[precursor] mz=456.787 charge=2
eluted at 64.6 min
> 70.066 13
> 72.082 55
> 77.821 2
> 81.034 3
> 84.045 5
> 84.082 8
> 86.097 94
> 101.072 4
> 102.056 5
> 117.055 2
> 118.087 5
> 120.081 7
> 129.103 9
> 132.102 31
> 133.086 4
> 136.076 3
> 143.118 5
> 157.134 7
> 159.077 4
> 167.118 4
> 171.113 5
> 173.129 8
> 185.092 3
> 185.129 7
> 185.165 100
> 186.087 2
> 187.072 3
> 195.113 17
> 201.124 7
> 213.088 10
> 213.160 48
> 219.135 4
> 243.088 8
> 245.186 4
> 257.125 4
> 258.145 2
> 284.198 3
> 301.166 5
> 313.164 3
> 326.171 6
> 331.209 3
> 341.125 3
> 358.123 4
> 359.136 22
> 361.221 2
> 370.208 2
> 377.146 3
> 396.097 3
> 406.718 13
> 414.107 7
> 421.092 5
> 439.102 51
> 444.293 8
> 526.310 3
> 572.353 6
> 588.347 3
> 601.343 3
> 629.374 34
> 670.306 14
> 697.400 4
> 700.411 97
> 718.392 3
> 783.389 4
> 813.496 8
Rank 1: VLAGQLRGV
Chance of being right: 99%
Theoretical neutral mass: 911.5553 Da
Bond coverage: 7 of 8
Taxon: Homo sapiens
Observed mass: 911.559 Da
Fragment ions: 118.09 y(1) +V | 331.21 y(3) +RG | 444.29 y(4) +L | 572.35 y(5) +Q | 629.37 y(6) +G | 700.41 y(7) +A | 813.50 y(8) +L | 213.16 b(2) +VL | 284.20 b(3) +A | 361.22 b(7)-NH3++ | 185.17 a(2) | 157.13 internal-LA-CO | 185.13 internal-LA | 186.09 internal-GQ | 257.13 internal-AGQ | 370.21 internal-LAGQ | 72.08 imm(V) | 84.05 imm(Q-NH3) | 86.10 imm(L/I) | 101.07 imm(Q)

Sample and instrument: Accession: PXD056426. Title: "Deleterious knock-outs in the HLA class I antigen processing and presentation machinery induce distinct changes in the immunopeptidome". Species of origin: Homo sapiens. Sample conditions: strain: HAP1; material: cultured cells; extract: HLA class I immunopeptides (W6/32 immunoprecipitation). The peptides were analyzed without enzymatic digestion. The instrument in this experiment was Q Exactive HF; ions were fragmented by HCD.